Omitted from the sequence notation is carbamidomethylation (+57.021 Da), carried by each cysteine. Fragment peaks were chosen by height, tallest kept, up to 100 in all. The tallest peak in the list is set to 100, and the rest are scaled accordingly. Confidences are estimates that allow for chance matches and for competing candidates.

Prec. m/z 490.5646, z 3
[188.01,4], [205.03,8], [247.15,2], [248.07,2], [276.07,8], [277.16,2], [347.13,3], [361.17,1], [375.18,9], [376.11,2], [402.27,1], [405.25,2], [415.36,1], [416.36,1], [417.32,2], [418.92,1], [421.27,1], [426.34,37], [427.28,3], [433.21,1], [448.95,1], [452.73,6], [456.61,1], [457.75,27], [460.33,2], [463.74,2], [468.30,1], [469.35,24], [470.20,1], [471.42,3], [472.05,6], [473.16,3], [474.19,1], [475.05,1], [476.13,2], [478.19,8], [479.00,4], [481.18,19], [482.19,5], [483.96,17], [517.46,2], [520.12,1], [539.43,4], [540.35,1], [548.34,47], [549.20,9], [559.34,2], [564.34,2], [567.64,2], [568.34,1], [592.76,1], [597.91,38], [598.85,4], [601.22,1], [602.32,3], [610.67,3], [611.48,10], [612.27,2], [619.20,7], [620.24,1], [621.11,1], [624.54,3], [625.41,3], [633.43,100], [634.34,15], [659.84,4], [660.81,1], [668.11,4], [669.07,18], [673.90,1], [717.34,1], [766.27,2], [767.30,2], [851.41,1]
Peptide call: GM(ox)AVEDPSANHGLR
Estimated probability: 90%
Calculated mass: 1468.6729 Da
Cleavages seen: 5 of 13
Source protein: Lipoxygenase (KP509_04G085100, A0A8T2UYV8)
Protein positions: 694-707
Protein's organism: Ceratopteris richardii
Neutral mass: 1468.672 Da
Fragment annotation:
ion	m/z
y12^2+	633.43
y10^2+	548.34
y11^2+	597.91
y8^2+	426.34
y9^2+	483.96
b4	375.18
b2	205.03
b3	276.07
b6	619.20
a4	347.13
b4 13C	376.11
b6 13C	620.24

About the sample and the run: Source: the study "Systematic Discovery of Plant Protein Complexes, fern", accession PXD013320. Source species: Ceratopteris richardii. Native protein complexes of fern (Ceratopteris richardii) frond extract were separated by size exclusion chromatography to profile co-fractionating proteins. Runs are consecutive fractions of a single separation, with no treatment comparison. Frozen fronds powdered, extracted in Tris/NaCl/NP40 buffer, fractionated by SEC (BioSep SEC-s4000), SP3 bead digestion with trypsin, C18 desalting, Orbitrap Fusion data-dependent CID, 75 min gradient. Experimental condition: run type: fraction series; material: frond extract; extract: native extract, size exclusion chromatography. The protease used was trypsin. The instrument was Orbitrap Fusion. Fragment m/z values are accurate only to about 0.5.